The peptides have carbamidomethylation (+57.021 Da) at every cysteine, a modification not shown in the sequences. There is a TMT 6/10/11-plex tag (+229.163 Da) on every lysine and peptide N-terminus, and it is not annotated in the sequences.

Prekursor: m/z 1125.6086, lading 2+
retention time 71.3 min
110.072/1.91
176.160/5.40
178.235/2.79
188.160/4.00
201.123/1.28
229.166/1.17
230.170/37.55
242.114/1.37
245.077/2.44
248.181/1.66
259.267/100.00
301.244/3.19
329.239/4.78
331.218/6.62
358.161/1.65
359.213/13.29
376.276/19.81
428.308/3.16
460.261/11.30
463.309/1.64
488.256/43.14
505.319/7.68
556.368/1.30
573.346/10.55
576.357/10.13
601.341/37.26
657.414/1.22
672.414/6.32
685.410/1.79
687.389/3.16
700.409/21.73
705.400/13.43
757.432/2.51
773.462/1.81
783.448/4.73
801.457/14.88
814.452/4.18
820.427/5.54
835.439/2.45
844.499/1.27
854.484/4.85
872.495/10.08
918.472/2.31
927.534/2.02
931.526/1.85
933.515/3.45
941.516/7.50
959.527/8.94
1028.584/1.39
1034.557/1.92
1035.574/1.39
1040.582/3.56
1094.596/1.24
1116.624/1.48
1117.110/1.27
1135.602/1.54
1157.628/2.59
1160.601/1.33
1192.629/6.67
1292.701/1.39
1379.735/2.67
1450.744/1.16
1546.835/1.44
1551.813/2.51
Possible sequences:
1) EELVTASVGTTLDEAEK (0.99)
Formula: C91[13C]8H166N20[15N]2O36
Monoisotopic mass: 2249.2044 Da
Matched intensity: 66%
Backbone bonds with an ion: 16 of 16
Source protein: Inosine-5'-monophosphate dehydrogenase (guaB, P21879)
Stretches of unproven order: none
Explained peaks:
201.123 → int. VT
230.170 → tag ion
245.077 → int. DE
331.218 → a1
358.161 → int. LDE
359.213 → b1
376.276 → y1
460.261 → a2
488.256 → b2
505.319 → y2
573.346 → a3
576.357 → y3
601.341 → b3
672.414 → a4
687.389 → y4-H2O
700.409 → b4
705.400 → y4
773.462 → a5
783.448 → b5-H2O
801.457 → b5
820.427 → y5
844.499 → a6
854.484 → b6-H2O
872.495 → b6
931.526 → a7
933.515 → y6
941.516 → b7-H2O
959.527 → b7
1034.557 → y7
1040.582 → b8-H2O
1135.602 → y8
1192.629 → y9

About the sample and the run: The biological material was derived from Bacillus subtilis PY79. Conditions of this sample: strain: PY79; material: mature spores; extract: high pH reversed-phase peptide fraction; fraction: 1. The protein sample was treated with trypsin for digestion. The peptides were measured on Orbitrap Fusion.